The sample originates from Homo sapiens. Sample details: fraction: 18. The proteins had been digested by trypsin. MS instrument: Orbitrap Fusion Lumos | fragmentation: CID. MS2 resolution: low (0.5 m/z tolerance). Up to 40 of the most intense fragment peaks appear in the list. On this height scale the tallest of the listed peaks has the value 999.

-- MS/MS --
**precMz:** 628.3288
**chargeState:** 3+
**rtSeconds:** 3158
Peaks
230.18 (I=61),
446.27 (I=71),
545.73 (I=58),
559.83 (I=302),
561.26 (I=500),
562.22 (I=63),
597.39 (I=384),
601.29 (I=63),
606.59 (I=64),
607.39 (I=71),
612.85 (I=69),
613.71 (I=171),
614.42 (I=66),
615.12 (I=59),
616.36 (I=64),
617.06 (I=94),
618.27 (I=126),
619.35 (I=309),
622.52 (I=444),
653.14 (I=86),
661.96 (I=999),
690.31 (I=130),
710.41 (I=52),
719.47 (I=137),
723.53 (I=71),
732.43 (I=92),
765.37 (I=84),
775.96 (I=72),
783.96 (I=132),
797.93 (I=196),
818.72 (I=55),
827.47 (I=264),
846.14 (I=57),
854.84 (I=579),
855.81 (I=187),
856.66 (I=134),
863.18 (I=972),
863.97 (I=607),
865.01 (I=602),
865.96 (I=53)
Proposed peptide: (+229.16)-SEDEAK(+229.16)FPTMNR, 99%
PTMs: a TMT 6/10/11-plex tag on the N-terminus and a TMT 6/10/11-plex tag on K6
Calculated monoisotopic mass: 1881.9660 Da
Matched intensity: 52%
Cleavages seen: 9 of 11
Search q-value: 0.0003
Source protein: Protein kinase C delta type (PRKCD, Q05655)
Location: 133-144
Precursor neutral mass: 1881.965 Da
Stretches of unproven order: A5-K6, P8-T9
Peaks accounted for: 446.27 [b2+]; 559.83 [b6++]; 561.26 [b3+]; 562.22 [b3+ iso1]; 597.39 [y8++]; 601.29 [y5-NH3+]; 618.27 [y5+]; 622.52 [precursor-H2O+++]; 653.14 [y9-H2O++]; 661.96 [y9++]; 690.31 [b4+]; 710.41 [y10-H2O++]; 719.47 [y10++]; 723.53 [b9-H2O++]; 732.43 [b9++]; 765.37 [y6+]; 783.96 [y11++]; 797.93 [b10++]; 854.84 [b11++]